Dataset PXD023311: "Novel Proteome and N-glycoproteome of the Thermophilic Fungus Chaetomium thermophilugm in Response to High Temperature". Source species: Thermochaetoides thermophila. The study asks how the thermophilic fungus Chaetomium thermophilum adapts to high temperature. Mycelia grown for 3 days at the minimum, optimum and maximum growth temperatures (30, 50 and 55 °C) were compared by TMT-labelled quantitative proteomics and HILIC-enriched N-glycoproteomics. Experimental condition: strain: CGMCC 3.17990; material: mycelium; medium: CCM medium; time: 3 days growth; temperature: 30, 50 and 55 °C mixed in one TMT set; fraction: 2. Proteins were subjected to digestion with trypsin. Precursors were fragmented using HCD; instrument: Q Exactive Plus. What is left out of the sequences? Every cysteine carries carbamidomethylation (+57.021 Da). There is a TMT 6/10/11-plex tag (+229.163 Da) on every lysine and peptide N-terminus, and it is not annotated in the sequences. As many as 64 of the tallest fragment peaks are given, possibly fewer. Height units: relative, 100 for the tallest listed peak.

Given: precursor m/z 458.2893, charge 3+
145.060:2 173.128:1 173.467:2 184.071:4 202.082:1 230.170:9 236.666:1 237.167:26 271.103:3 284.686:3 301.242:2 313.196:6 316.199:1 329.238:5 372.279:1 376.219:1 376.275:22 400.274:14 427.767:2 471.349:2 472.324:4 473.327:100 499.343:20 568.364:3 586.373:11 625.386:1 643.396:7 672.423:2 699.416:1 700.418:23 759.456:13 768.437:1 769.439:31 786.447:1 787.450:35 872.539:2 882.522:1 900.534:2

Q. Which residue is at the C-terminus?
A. Lysine (K).

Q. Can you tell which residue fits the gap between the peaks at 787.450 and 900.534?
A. Gap: 113.084 | Match: leucine or isoleucine (L/I) | Residue mass: 113.084

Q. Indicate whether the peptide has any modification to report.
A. Modifications to report: none.

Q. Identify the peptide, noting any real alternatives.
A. VAVSGGSLPK
Match confidence: 0.99

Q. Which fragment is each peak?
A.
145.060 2 int(SG)
173.128 1 none
173.467 2 none
184.071 4 int(SGG-H2O)
202.082 1 int(SGG)
230.170 9 cleaved tag
236.666 1 none
237.167 26 y2++
271.103 3 none
284.686 3 none
301.242 2 a1+
313.196 6 none
316.199 1 none
329.238 5 b1+
372.279 1 a2+
376.219 1 none
376.275 22 y1+
400.274 14 b2+
427.767 2 none
471.349 2 a3+
472.324 4 none
473.327 100 y2+
499.343 20 b3+
568.364 3 b4-H2O+
586.373 11 b4+
625.386 1 b5-H2O+
643.396 7 b5+
672.423 2 a6+
699.416 1 none
700.418 23 b6+
759.456 13 a7+
768.437 1 none
769.439 31 b7-H2O+
786.447 1 none
787.450 35 b7+
872.539 2 a8+
882.522 1 b8-H2O+
900.534 2 b8+

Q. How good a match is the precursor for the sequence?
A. Theoretical m/z = 458.2903, thus error = -2.2 ppm.